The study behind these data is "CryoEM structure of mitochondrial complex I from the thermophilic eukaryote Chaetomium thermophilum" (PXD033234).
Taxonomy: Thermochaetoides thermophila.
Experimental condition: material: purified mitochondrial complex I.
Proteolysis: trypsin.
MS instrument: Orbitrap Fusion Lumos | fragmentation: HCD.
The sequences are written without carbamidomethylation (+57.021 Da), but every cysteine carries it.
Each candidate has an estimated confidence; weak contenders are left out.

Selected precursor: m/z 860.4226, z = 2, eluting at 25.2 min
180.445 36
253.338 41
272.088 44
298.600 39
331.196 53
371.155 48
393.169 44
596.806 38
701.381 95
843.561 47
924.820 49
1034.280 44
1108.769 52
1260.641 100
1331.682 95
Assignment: DSSVAGTTTAQPTATPSK
Estimated confidence: 0.60
Fragment assignments:
y(3) +PSK	331.196
y(7)	701.381
y(13)	1260.641
y(14) +A	1331.682
b(3)-18	272.088
b(4)-18	371.155